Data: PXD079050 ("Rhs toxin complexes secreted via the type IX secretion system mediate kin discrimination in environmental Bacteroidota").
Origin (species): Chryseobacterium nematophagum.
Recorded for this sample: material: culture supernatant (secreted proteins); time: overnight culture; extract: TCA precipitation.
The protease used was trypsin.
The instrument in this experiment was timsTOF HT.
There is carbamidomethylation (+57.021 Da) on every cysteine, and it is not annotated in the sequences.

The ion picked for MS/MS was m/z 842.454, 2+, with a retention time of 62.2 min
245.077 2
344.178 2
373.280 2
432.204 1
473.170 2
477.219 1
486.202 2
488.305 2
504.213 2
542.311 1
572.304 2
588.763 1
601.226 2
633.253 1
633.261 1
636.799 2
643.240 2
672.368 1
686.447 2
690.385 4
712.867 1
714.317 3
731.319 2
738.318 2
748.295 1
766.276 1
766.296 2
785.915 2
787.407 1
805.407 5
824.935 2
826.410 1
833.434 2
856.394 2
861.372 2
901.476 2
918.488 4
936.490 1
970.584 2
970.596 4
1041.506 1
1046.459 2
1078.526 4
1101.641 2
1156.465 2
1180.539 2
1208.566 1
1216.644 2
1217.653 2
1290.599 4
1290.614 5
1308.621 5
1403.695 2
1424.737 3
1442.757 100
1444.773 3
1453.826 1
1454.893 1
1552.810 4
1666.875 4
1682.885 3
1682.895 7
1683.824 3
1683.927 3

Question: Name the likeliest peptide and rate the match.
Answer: IQPEDMGNLVVDILK
Confidence: near certain
Lower-ranked matches: nothing close

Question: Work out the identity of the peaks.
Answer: 245.077 (int(ED)) | 373.280 (y3) | 473.170 (int(PEDM)) | 488.305 (y4) | 542.311 (y10-H2O^2) | 686.447 (y6) | 712.867 (y13-H2O^2) | 714.317 (b6) | 785.915 (y14^2) | 833.434 (p-H2O^2) | 970.596 (y9) | 1101.641 (y10) | 1216.644 (y11) | 1424.737 (b13) | 1442.757 (y13) | 1552.810 (y14-H2O)

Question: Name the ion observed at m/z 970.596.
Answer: What appears at m/z 970.596 is y9, namely the last 9 residues (GNLVVDILK), charge 1+.

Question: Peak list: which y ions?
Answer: y3, y4, y6, y9, y10, y11, y13 and y14.

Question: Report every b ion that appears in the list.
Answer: b6 and b13.